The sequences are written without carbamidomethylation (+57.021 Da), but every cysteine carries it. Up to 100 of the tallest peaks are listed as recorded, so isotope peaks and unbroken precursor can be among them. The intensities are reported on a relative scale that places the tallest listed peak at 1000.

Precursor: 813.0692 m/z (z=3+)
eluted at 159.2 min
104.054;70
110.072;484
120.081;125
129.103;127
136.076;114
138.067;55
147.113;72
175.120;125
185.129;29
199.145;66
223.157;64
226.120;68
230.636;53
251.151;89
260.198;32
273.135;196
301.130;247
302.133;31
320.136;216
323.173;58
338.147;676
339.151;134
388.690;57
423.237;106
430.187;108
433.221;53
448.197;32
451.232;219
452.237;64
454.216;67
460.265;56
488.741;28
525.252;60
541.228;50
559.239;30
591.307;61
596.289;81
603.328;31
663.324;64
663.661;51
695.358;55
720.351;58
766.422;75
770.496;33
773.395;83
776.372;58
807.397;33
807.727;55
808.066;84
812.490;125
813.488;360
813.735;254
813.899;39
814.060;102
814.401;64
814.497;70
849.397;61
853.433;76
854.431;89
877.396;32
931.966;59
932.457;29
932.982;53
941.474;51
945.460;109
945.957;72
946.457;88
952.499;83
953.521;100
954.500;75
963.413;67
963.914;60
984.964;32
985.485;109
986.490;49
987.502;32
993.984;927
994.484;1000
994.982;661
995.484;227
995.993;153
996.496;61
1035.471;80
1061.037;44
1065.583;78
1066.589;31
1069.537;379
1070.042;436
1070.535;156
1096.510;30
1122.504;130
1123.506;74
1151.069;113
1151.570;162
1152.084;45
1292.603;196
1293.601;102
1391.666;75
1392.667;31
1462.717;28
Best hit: EAHLPPGAMAAVGLSWEECKQR - near certain
Molecular formula: C105H165N31O32S2; Mass error: +7.4 ppm; Matched intensity: 55%; Protein's organism: Homo sapiens; Neutral mass: 2436.186 Da; Order taken from the database: E1-H3, G7-A8, M9-A10, G13-L14, C19-Q21
Peak annotations: 104.054 (M immonium), 110.072 (H immonium), 175.120 (y1), 223.157 (internal HL-CO), 226.120 (b4++), 251.151 (internal HL), 320.136 (b3-H2O), 323.173 (b6++), 338.147 (b3), 339.151 (b3 isotope), 423.237 (a4), 433.221 (b4-H2O), 451.232 (b4), 452.237 (b4 isotope), 454.216 (internal PPGAM), 525.252 (internal PPGAMA), 591.307 (y4), 720.351 (y5), 773.395 (b8), 807.397 (parent-NH3+++), 807.727 (parent-NH3+++ isotope), 808.066 (parent-NH3+++ 2nd isotope), 849.397 (y6), 945.460 (y17++), 945.957 (y17++ isotope), 946.457 (y17++ 2nd isotope), 993.984 (y18++), 994.484 (y18++ isotope), 994.982 (y18++ 2nd isotope), 995.484 (y18++ 3rd isotope), 1035.471 (y7), 1122.504 (y8), 1123.506 (y8 isotope), 1292.603 (y10), 1293.601 (y10 isotope), 1391.666 (y11), 1392.667 (y11 isotope), 1462.717 (y12)

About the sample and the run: Sample source (organism): Homo sapiens. Sample conditions: material: cell line; strain: OVCA433. Protease for the digest: trypsin. Precursor fragmentation: HCD.